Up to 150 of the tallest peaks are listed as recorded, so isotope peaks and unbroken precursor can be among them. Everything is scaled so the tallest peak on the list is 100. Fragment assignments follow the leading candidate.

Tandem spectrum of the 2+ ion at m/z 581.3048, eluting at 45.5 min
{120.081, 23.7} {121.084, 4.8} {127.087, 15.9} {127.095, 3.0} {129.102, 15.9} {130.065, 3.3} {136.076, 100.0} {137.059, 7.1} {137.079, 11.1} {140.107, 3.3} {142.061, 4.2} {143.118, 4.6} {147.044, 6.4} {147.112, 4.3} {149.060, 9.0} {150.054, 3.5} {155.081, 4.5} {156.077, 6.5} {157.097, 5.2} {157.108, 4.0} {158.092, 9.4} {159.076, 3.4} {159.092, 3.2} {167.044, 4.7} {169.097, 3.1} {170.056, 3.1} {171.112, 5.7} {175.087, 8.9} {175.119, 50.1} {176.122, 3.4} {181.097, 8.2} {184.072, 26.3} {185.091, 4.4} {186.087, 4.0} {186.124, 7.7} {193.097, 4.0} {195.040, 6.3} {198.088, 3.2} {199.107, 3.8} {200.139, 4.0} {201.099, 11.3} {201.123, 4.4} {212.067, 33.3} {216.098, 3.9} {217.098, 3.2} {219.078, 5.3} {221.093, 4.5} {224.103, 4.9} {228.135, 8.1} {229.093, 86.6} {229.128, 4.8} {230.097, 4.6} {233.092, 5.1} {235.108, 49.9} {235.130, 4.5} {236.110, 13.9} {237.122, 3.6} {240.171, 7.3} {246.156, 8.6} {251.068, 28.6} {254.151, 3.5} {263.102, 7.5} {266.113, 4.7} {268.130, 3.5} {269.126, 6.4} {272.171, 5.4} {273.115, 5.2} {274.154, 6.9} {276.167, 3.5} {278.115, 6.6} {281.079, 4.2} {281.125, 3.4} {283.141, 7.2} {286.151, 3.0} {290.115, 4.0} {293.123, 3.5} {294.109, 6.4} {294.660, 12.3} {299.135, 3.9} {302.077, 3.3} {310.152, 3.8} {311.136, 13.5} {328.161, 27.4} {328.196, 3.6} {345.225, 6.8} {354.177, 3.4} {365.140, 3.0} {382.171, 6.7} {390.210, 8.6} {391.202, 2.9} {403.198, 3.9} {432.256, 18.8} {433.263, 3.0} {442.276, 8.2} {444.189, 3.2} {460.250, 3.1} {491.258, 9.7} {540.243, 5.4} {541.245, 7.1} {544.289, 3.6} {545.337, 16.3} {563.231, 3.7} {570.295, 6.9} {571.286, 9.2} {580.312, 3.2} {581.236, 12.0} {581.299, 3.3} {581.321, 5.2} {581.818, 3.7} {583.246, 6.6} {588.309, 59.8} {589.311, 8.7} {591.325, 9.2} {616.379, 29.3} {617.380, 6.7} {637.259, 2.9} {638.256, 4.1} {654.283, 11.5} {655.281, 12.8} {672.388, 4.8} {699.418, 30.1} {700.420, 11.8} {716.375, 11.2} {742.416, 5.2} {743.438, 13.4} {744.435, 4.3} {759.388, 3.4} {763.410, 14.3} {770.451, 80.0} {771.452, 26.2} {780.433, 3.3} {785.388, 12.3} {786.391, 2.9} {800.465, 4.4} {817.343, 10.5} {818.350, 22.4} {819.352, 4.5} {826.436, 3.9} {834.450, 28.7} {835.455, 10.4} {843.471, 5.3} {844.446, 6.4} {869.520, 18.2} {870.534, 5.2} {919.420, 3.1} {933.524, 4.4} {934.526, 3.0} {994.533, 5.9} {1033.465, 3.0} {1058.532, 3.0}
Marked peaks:
| m/z | ion |
|---|---|
| 175.119 | y(1) +R |
| 246.156 | y(2) +A |
| 345.225 | y(3) +V |
| 432.256 | y(4) +S |
| 545.337 | y(5) +L |
| 616.379 | y(6) +A |
| 763.410 | y(7) +M(+15.99) |
| 834.450 | y(8) +A |
| 933.524 | y(9) +V |
| 229.093 | b(2) +NN |
| 328.161 | b(3) +V |
| 157.108 | y(1)-18 |
| 158.092 | y(1)-17 |
| 229.128 | y(2)-17 |
| 328.196 | y(3)-17 |
| 699.418 | y(7)-64 |
| 770.451 | y(8)-64 |
| 869.520 | y(9)-64 |
| 212.067 | b(2)-17 |
| 310.152 | b(3)-18 |
| 311.136 | b(3)-17 |
| 382.171 | b(4)-17 |
| 201.099 | a(2) |
| 290.115 | AM(+15.99)A internal |
| 403.198 | AM(+15.99)AL internal |
| 176.122 | y(1)+i |
| 230.097 | b(2)+i |
| 433.263 | y(4)+i |
| 617.380 | y(6)+i |
| 700.420 | y(7)-64+i |
| 771.452 | y(8)-64+i |
| 835.455 | y(8)+i |
| 934.526 | y(9)+i |
Candidate: NNVAM(+15.99)ALSVAR
Match probability: 99%
PTMs: oxidation on M5
Chemical formula: C47H84N16O16S
Error: -1.8 ppm
Matched intensity: 38%
Protein's organism: Echinicola pacifica
Observed mass: 1160.595 Da
Stretches of unproven order: none

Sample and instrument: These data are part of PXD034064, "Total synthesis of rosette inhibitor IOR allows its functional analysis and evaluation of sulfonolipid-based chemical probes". Digest: trypsin.